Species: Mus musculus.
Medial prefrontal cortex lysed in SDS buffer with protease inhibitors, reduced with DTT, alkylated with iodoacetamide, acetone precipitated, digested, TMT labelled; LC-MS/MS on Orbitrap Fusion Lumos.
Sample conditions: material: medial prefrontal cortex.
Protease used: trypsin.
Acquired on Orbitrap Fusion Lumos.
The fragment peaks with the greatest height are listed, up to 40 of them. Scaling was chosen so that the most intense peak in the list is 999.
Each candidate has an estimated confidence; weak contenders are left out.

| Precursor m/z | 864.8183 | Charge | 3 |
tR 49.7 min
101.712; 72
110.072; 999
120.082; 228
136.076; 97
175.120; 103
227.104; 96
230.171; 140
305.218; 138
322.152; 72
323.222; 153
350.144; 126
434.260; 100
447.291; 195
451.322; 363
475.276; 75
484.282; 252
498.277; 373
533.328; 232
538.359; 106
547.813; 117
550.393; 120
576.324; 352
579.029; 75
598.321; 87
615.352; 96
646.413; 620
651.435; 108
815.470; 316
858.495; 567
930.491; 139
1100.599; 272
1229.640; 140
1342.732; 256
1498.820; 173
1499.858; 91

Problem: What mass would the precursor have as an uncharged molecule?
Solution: It comes to 2591.433 Da, via (m/z − 1.00728) × 3.

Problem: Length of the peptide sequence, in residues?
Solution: 21 residues in total.

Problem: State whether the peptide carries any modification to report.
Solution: Yes, a TMTpro tag on the N-terminus.

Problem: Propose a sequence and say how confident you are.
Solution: (+304.21)-EVLPDHVGVLEGIDLSPEITR
Estimated confidence: 99%

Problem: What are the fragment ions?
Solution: 175.12 -> y1 | 615.35 -> y5 | 815.47 -> y7 | 930.49 -> y8 | 1100.60 -> y10 | 1229.64 -> y11 | 1342.73 -> y12 | 1498.82 -> y14 | 434.26 -> b1 | 533.33 -> b2 | 646.41 -> b3 | 858.50 -> b5 | 498.28 -> b6^2 | 547.81 -> b7^2 | 576.32 -> b8^2 | 598.32 -> y5-NH3 | 227.10 -> PE internal | 110.07 -> imm(H) | 305.22 -> cleaved tag